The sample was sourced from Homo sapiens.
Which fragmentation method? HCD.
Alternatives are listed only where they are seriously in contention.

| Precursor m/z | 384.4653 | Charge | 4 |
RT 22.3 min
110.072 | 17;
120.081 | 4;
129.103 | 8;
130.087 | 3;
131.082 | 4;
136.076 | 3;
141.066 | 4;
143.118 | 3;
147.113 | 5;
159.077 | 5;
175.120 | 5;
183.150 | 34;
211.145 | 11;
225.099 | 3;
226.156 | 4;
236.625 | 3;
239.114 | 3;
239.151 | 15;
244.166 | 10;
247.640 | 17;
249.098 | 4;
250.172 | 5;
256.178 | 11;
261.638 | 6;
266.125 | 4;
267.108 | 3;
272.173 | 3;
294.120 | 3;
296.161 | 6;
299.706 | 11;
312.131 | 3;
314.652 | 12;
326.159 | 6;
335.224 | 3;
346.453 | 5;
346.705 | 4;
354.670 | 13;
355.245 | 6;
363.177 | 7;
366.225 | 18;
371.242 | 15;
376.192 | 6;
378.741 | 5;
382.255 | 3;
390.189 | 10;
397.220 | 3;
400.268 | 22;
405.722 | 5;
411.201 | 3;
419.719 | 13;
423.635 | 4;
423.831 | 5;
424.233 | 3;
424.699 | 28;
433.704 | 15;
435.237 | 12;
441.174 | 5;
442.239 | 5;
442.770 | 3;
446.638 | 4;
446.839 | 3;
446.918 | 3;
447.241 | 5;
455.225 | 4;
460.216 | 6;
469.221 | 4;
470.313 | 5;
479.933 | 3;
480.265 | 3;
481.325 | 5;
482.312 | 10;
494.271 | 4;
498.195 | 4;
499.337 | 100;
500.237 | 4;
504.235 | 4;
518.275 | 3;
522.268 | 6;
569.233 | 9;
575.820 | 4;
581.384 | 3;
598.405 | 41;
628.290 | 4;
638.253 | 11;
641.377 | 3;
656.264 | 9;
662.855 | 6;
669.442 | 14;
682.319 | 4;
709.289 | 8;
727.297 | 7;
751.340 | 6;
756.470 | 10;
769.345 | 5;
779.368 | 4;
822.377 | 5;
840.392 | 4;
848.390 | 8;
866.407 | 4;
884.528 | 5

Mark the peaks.
  147.113 y1 +K
  244.166 y2 +P
  400.268 y3 +R
  499.337 y4 +V
  250.172 y4++
  598.405 y5 +V
  299.706 y5++
  669.442 y6 +A
  335.224 y6++
  756.470 y7 +S
  378.741 y7++
  884.528 y9 +GA
  442.770 y9++
  575.820 y11++ +HE
  662.855 y13++ +SS
  442.239 y13+++
  479.933 y14+++ +L
  211.145 b2 +PL
  522.268 b5 +SSH
  261.638 b5++
  326.159 b6++ +E
  354.670 b7++ +G
  779.368 b8 +A
  390.189 b8++
  866.407 b9 +S
  433.704 b9++
  469.221 b10++ +A
  129.103 y1-H2O
  130.087 y1-NH3
  226.156 y2-H2O
  382.255 y3-H2O
  481.325 y4-H2O
  482.312 y4-NH3
  581.384 y5-NH3
  848.390 b9-H2O
  424.699 b9-H2O++
  460.216 b10-H2O++
  183.150 a2
  494.271 a5
  131.082 int(AS-CO)
  141.066 int(AS-H2O)
  159.077 int(AS)
  225.099 int(SH)
  239.114 int(HE-CO)
  249.098 int(HE-H2O)
  256.178 int(VR)
  267.108 int(HE)
  294.120 int(SSH-H2O)
  312.131 int(SSH)
  355.245 int(VVR)
  441.174 int(SSHE)
  110.072 imm. H
  480.265 y14+++ isotope

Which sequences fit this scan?
PLSSHEGASAVVRPK
Certainty: 0.99

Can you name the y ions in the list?
y1, y2, y3, y4, y5, y6, y7, y9, y11, y13 and y14.

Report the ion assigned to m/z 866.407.
The peak at m/z 866.407 belongs to b9, i.e. the first 9 residues (PLSSHEGAS), charge 1+.

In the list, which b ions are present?
b2, b5, b6, b7, b8, b9 and b10.

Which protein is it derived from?
GTPase-activating protein and VPS9 domain-containing protein 1 (GAPVD1, Q14C86), residues 830 to 844.